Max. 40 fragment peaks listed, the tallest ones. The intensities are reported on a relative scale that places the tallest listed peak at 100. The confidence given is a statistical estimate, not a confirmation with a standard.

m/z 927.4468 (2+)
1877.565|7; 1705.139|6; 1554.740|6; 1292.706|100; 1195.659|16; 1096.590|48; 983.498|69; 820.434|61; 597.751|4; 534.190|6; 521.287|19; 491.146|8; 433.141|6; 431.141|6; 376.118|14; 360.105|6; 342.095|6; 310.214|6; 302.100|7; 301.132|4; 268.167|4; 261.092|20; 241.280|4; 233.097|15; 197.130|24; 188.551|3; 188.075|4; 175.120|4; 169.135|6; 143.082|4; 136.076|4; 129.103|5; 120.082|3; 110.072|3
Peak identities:
120.08  immonium F
136.08  immonium Y
169.14  internal PV-CO
175.12  y1
197.13  internal PV
233.10  a2
261.09  b2
268.17  internal APV
302.10  internal DDA
310.21  internal PVI
342.10  internal EDD-H2O
360.11  internal EDD
376.12  b3
431.14  internal EDDA
491.15  b4
521.29  y4
820.43  y7
983.50  y8
1096.59  y9
1195.66  y10
1292.71  y11
Candidate: MEDDAPVIYGLEFQAR
Est. probability: 99%
Modifications: none
Formula: C82H124N20O27S
Theoretical neutral mass: 1852.8665 Da
Precursor mass error: +6.7 ppm
Explained intensity: 88%
Cleavages seen: 10 of 15
From protein: EARP and GARP complex-interacting protein 1 (EIPR1, Q53HC9)
Position in protein: 1-16
Residues whose order the peaks leave open: M1-E2, G10-E12, F13-A15

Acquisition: The sample originates from Homo sapiens. Enzymatic digestion was performed using trypsin. Note that fragmentation was by HCD.